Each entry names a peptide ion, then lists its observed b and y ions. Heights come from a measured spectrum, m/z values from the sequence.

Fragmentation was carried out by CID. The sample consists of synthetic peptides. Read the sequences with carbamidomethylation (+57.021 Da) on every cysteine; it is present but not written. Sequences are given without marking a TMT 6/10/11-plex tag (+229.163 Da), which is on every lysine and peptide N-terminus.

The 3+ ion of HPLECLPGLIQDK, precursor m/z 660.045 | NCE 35
289.187[0.02] b3(2+)
310.184[0.04] y3(2+)
353.708[0.09] b4(2+)
366.726[0.08] y4(2+)
367.229[0.08] b1
376.276[0.23] y1
423.268[0.01] y5(2+)
433.723[0.54] b5(2+)
490.265[0.46] b6(2+)
491.303[0.59] y2
500.305[0.80] y7(2+)
538.792[0.09] b7(2+)
556.847[0.08] y8(2+)
567.302[0.66] b8(2+)
577.366[0.06] b3
619.361[1.00] y3
623.844[0.85] b9(2+)
636.863[0.03] y9(2+)
680.386[0.66] b10(2+)
701.384[0.02] y10(2+)
706.409[0.06] b4
732.445[0.50] y4
744.416[0.47] b11(2+)
801.929[0.31] b12(2+)
806.453[0.04] y12(2+)
845.529[0.08] y5
866.439[0.08] b5
902.551[0.12] y6
979.523[0.69] b6
999.604[0.48] y7
1133.598[0.03] b8
1246.682[0.06] b9
1359.766[0.02] b10

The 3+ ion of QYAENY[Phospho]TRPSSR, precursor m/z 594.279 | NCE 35
175.119[0.06] y1
223.622[0.02] y4(2+)
262.151[0.07] y2
301.672[0.16] y5(2+)
349.183[0.04] y3
352.196[0.28] y6(2+)
358.229[0.36] b1
446.236[0.96] y4
473.711[0.11] y7(2+)
521.292[0.61] b2
530.732[1.00] y8(2+)
602.337[0.03] y5
630.772[0.20] y10(2+)
668.300[0.75] b8(2+)
703.385[0.16] y6
712.304[0.55] y11(2+)
716.827[0.02] b9(2+)
721.372[0.91] b4
760.343[0.07] b10(2+)
803.859[0.40] b11(2+)
835.415[0.20] b5
946.414[0.05] y7
1060.457[0.04] y8
1078.444[0.12] b6
1179.492[0.04] b7
1189.500[0.02] y9
1260.537[0.01] y10

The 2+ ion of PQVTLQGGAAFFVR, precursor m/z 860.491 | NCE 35
274.187[0.01] y2
421.256[0.06] y3
455.282[0.57] b2
533.296[0.02] y10(2+)
554.350[0.50] b3
568.324[0.10] y4
639.361[0.10] y5
655.398[0.48] b4
697.383[0.01] y13(2+)
710.398[0.07] y6
767.420[0.15] y7
768.482[0.36] b5
824.441[0.57] y8
896.540[0.41] b6
952.500[0.45] y9
953.562[0.29] b7
1010.583[0.16] b8
1065.584[0.45] y10
1081.620[0.25] b9
1152.657[0.32] b10
1166.632[1.00] y11
1265.700[0.31] y12
1299.726[0.21] b11
1393.759[0.10] y13
1446.794[0.11] b12
1545.863[0.18] b13

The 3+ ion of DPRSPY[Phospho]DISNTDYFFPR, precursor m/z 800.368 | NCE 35
272.172[0.02] y2
299.679[0.01] b3(2+)
343.195[0.03] b4(2+)
345.197[0.39] b1
419.240[0.02] y3
442.250[0.01] b2
473.227[0.05] y7(2+)
513.236[0.02] b6(2+)
530.248[0.05] y8(2+)
566.309[0.02] y4
570.750[0.06] b7(2+)
573.764[0.02] y9(2+)
598.351[0.02] b3
627.292[0.03] b8(2+)
630.306[0.03] y10(2+)
670.808[0.04] b9(2+)
685.383[0.04] b4
687.820[0.04] y11(2+)
727.829[0.05] b10(2+)
729.372[0.22] y5
778.353[0.42] b11(2+)
782.436[0.29] b5
809.335[0.01] y12(2+)
835.867[0.12] b12(2+)
844.399[0.03] y6
857.861[0.03] y13(2+)
901.377[0.03] y14(2+)
917.398[0.02] b13(2+)
945.446[0.03] y7
979.428[0.08] y15(2+)
990.933[0.03] b14(2+)
1025.465[0.01] b6
1027.954[1.00] y16(2+)
1059.489[0.02] y8
1064.467[0.03] b15(2+)
1112.993[0.05] b16(2+)
1146.521[0.03] y9
1259.605[0.07] y10
1714.715[0.01] y13

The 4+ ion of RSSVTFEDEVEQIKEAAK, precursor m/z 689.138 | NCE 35
330.206[0.02] b4(2+)
376.276[0.11] y1
380.729[0.02] b5(2+)
386.271[0.02] b1
415.936[0.01] y7(3+)
447.313[0.22] y2
454.264[0.08] b6(2+)
473.303[0.01] b2
502.829[0.37] y5(2+)
518.350[0.42] y3
559.371[0.28] y6(2+)
560.335[0.08] b3
573.329[0.01] y11(3+)
576.298[1.00] b8(2+)
616.344[0.04] y12(3+)
623.400[0.35] y7(2+)
640.820[0.64] b9(2+)
647.393[0.20] y4
659.404[0.04] b4
665.366[0.02] y13(3+)
703.053[0.17] b14(3+)
732.072[0.02] y15(3+)
737.456[0.31] y9(2+)
746.067[0.24] b15(3+)
754.875[0.29] b11(2+)
760.451[0.04] b5
761.082[0.03] y16(3+)
769.746[0.25] b16(3+)
793.425[0.21] b17(3+)
801.977[0.45] y10(2+)
818.904[0.29] b12(2+)
859.490[0.28] y11(2+)
875.446[0.15] b13(2+)
907.520[0.02] b6
924.012[0.10] y12(2+)
997.546[0.05] y13(2+)
1004.650[0.03] y5
1036.562[0.02] b7
1048.070[0.02] y14(2+)
1054.075[0.01] b14(2+)
1097.604[0.01] y15(2+)
1118.597[0.01] b15(2+)
1151.589[0.02] b8
1280.632[0.03] b9
1636.802[0.01] b12